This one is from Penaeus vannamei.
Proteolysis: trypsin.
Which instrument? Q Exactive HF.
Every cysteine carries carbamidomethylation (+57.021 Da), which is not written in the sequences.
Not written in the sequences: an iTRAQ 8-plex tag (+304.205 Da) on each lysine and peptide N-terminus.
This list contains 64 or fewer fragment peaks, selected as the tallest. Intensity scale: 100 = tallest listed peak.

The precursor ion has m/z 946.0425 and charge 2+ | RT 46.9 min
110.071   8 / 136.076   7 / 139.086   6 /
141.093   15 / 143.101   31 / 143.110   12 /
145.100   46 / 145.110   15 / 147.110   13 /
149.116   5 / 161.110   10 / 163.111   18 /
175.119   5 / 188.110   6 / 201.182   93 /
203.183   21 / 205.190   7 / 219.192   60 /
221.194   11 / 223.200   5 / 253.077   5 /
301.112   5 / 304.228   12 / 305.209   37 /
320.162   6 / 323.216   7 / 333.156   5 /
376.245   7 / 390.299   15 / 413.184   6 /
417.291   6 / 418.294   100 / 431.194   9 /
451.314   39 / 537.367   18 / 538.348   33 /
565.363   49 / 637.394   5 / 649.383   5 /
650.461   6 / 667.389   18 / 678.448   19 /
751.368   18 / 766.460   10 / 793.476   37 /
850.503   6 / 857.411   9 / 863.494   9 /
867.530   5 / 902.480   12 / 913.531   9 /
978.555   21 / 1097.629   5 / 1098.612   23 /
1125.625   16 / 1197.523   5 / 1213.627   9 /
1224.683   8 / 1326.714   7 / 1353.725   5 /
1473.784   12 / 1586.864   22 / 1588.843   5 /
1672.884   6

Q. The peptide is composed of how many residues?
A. Residue count: 11.

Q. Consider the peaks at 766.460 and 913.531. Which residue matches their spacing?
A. The observed gap, 147.071, agrees with the residue mass of phenylalanine (F), 147.068.

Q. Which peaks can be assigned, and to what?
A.
301.112: DGQ internal
305.209: intact tag
333.156: GQF internal
390.299: a_1+
418.294: b_1+
451.314: y_1+
537.367: a_2+
538.348: y_2+
565.363: b_2+
649.383: y_3-H2O+
650.461: a_3+
667.389: y_3+
678.448: b_3+
766.460: y_4+
793.476: b_4+
850.503: b_5+
913.531: y_5+
978.555: b_6+
1097.629: a_7+
1098.612: y_7+
1125.625: b_7+
1213.627: y_8+
1224.683: b_8+
1326.714: y_9+
1353.725: b_9+
1473.784: y_10+

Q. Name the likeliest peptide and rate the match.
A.
* LFIDGQFVESK (high, 99%)

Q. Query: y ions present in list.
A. y1, y2, y3, y4, y5, y7, y8, y9 and y10.

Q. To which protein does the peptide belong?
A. Probable methylmalonate-semialdehyde/malonate-semialdehyde dehydrogenase [acylating], mitochondrial (C7M84_007473, A0A423TC54), residues 67 to 77.

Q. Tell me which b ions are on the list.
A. b1, b2, b3, b4, b5, b6, b7, b8 and b9.

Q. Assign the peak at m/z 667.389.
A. The signal at m/z 667.389 corresponds to y_3+, namely the last 3 residues (ESK), charge 1+.